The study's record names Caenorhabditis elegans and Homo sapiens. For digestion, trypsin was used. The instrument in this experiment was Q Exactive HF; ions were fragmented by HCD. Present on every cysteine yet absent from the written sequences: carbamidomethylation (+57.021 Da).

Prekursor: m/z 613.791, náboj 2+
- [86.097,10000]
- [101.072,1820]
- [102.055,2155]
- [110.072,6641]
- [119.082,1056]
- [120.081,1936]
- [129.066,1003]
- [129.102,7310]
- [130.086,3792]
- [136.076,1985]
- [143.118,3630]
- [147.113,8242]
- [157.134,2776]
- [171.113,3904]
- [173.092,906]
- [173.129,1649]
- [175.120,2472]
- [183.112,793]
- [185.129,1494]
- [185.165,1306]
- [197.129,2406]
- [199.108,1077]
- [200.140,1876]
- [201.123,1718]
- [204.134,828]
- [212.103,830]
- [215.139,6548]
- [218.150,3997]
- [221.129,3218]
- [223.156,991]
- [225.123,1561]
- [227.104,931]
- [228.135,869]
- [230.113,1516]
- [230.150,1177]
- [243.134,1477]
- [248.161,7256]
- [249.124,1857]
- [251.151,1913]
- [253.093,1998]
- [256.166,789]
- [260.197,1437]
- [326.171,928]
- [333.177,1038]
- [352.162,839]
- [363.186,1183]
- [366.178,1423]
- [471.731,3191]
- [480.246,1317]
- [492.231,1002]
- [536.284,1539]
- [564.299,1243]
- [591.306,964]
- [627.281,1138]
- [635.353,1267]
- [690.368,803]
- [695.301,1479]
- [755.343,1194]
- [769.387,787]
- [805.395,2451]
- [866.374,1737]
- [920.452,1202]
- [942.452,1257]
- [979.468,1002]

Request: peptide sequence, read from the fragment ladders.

With m/z 613.791 and charge 2+, the precursor has a neutral mass of 1225.567 Da.

y series, C-terminal end first, starting from the mass of water plus a proton (19.018):
y1 147.113: +128.095 = K
y2 218.150: +71.037 = A
y3 333.177: +115.027 = D
y4 480.246: +147.069 = F
y5 627.281: +147.035 = M(+15.99)
y6 755.343: +128.062 = Q
Gap from the last y ion to MH+: 471.23 = residues not identified by this step

Together the steps give <gap 471.23>QM(+15.99)FDAK, with each open stretch written as its mass.

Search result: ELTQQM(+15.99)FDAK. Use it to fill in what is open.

471.23: ELTQ, 471.233 by calculation
Peptide mass: 1225.565 Da (calculated).

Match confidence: 0.99
Annotated peaks:
* 86.10 = L/I immonium
* 147.11 = y1
* 129.10 = y1-H2O
* 215.14 = a2
* 218.15 = y2
* 130.09 = y1-NH3
* 102.06 = a1
* 120.08 = F immonium
* 200.14 = y2-H2O
* 101.07 = Q immonium
* 866.37 = y7-NH3
* 201.12 = y2-NH3
* 225.12 = b2-H2O
* 243.13 = b2
* 480.25 = y4
* 920.45 = y8-CH4SO
* 755.34 = y6
* 627.28 = y5
* 333.18 = y3
* 326.17 = b3-H2O